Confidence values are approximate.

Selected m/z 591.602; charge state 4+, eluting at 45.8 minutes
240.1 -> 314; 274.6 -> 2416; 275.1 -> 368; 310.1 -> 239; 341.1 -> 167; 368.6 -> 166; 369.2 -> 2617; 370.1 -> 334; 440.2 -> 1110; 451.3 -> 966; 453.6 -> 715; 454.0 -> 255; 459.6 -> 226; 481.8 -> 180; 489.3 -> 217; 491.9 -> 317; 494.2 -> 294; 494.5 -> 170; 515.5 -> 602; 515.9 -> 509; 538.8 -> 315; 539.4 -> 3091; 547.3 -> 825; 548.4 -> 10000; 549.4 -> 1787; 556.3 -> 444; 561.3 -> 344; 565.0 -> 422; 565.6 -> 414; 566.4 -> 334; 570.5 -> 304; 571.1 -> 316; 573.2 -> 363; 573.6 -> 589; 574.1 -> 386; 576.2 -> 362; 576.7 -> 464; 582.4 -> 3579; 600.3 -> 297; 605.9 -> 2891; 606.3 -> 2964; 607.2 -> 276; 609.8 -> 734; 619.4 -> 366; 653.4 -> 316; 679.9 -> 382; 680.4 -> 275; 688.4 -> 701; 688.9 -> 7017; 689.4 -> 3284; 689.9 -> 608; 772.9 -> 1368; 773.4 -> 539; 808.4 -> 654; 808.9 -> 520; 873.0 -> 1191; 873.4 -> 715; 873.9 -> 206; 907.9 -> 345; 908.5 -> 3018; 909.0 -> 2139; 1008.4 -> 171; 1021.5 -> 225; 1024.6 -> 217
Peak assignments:
274.6	y2^2
369.2	b1^2
451.3	y1
548.4	y2
549.4	y2 iso1
619.4	y3
688.9	b7^2
772.9	b9^2
873.0	b11^2
908.5	b12^2
Call: [+304.2071]-K[+304.2071]PQQQSAPAAEAPK[+304.2071], confident
Modifications: a TMTpro tag on the N-terminus, a TMTpro tag on K1 and a TMTpro tag on K14 | Chemical formula: C86[13C]21H178N22[15N]6O30 | Calculated monoisotopic mass: 2362.3790 Da | Backbone bonds with an ion: 6 of 13 | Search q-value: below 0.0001 | Source protein: Small ribosomal subunit protein uS3 (rpsC, A0A291QDP0) | Location: 249-262 | Species: Streptomyces formicae | Stretches of unproven order: P2-A7, P8-A9, A10-E11

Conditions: organism=Streptomyces formicae. Recorded for this sample: material: whole-cell biomass; medium: SFM agar; time: 5 days growth. The protease here was trypsin. Measured on Orbitrap Eclipse (CID). Low-resolution MS/MS; allow 0.5 m/z on fragment masses.